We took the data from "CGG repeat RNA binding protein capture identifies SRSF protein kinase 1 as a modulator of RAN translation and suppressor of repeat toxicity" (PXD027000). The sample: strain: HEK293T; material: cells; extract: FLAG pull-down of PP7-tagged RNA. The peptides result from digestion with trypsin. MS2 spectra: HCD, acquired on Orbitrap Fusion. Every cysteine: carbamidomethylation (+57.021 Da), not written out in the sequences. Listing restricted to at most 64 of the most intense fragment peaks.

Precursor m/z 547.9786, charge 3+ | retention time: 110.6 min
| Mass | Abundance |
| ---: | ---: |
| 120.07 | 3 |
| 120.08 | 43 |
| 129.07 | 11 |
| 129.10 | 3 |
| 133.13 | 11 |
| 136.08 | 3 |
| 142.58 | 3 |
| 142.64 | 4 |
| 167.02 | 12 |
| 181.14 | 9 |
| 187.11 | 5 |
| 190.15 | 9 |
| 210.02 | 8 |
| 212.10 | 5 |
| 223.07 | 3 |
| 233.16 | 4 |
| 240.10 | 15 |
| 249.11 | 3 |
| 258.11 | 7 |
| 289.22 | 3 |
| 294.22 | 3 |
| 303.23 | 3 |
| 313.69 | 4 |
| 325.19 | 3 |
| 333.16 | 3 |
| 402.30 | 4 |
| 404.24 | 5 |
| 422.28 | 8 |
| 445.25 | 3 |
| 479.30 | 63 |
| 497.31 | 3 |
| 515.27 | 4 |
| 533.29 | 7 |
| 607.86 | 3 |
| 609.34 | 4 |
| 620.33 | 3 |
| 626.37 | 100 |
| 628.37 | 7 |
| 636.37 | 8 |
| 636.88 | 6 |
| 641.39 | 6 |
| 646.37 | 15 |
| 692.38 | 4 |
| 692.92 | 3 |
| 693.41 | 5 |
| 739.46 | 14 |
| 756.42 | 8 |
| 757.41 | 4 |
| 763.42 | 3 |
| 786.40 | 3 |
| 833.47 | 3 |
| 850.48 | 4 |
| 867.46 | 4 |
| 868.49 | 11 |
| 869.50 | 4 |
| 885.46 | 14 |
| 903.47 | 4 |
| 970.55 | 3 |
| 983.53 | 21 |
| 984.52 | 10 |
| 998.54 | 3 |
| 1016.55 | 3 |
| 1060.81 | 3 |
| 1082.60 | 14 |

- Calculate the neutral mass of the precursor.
  (m/z − 1.00728) × 3 = 1640.914 Da.

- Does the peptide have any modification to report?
  Yes. To report: a SILAC label on K5 and a heavy SILAC label on R14.

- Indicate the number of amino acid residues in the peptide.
  Residues: 14.

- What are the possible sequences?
  EQIGK(+4.03)VDEIFGQLR(+6.02)
Posterior probability: 99%

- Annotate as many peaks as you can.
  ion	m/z
y1	181.14
y2	294.22
y3	422.28
y4	479.30
y5	626.37
y5^2+	313.69
y6	739.46
y7	868.49
y8	983.53
y9	1082.60
y10^2+	607.86
y11^2+	636.37
y12^2+	692.92
b2	258.11
b8	903.47
b9	1016.55
y5-NH3	609.34
y7-H2O	850.48
y9-NH3^2+	533.29
b2-H2O	240.10
b6-H2O	641.39
b7-H2O	756.42
b7-NH3	757.41
b8-H2O	885.46
b9-H2O	998.54
int. GK(+4.03)	190.15
int. GK(+4.03)V	289.22
int. IGK(+4.03)	303.23
int. FGQ	333.16
int. IGK(+4.03)V	402.30
int. GK(+4.03)VD	404.24
immonium F	120.08

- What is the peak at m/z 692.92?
  The signal at m/z 692.92 is annotated y12^2+: the last 12 residues (IGKVDEIFGQLR), charge 2+.